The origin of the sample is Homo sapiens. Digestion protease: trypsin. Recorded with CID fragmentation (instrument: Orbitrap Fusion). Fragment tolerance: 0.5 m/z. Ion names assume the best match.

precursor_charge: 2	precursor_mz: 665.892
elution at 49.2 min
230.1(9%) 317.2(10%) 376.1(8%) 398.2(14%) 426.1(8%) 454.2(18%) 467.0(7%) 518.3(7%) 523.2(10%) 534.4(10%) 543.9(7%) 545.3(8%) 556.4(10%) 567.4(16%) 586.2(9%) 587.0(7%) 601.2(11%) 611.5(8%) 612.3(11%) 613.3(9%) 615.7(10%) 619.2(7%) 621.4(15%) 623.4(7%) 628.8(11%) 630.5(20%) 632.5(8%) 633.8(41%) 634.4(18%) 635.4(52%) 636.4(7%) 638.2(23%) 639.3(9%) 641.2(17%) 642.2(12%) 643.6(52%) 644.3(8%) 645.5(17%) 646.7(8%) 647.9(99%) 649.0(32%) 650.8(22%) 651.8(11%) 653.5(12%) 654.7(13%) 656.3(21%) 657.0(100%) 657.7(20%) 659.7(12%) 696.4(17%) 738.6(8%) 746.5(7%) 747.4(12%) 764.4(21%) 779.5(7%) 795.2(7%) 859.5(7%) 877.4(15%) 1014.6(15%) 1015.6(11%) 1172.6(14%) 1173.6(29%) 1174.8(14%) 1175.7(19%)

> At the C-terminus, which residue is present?
That is lysine (K).

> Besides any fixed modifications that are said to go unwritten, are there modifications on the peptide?
Yes, this peptide has a TMT 6/10/11-plex tag on the N-terminus and a TMT 6/10/11-plex tag on K8.

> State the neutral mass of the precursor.
That works out to 1329.769 Da: (m/z − 1.00728) × 2.

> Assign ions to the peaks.
534.4 y3; 635.4 y4; 764.4 y5; 877.4 y6; 1014.6 y7; 317.2 b1; 454.2 b2; 567.4 b3; 696.4 b4; 746.5 y5-H2O; 747.4 y5-NH3; 859.5 y6-H2O; 779.5 b5-H2O; 426.1 a2; 657.0 p-H2O^2; 636.4 y4 M+1; 1015.6 y7 M+1

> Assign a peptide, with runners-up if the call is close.
[+229.1629]-SHLETGTK[+229.1629] (confidence 99%)